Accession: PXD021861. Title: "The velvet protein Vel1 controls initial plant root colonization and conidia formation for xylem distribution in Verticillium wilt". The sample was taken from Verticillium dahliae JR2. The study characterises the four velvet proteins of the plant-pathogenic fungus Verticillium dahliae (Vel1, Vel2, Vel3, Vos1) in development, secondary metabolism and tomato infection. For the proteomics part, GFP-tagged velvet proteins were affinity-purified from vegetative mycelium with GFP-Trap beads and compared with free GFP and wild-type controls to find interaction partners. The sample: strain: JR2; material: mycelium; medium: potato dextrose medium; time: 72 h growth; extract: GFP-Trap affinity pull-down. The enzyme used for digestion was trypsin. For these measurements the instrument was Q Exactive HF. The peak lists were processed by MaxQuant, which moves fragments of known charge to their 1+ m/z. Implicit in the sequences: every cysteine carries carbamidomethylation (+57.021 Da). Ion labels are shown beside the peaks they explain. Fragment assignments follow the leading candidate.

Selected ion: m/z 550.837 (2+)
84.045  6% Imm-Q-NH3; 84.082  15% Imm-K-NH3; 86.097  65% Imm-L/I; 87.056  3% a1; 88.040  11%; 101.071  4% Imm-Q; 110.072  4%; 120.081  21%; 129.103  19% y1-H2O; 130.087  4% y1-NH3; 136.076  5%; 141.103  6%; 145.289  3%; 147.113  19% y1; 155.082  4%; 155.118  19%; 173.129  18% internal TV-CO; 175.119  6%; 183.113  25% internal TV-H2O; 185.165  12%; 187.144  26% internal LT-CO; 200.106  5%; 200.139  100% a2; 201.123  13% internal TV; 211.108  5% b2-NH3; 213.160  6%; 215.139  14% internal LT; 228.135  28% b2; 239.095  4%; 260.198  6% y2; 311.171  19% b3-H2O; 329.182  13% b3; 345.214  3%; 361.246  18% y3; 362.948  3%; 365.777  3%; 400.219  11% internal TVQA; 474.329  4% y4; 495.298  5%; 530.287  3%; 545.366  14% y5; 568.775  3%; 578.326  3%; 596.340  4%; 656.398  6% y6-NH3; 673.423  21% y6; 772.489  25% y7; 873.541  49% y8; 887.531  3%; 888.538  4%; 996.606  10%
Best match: NLTVQALTLK - confident, 99%
Modified residues: none
Formula: C49H89N13O15
Stretches of unproven order: N1-L2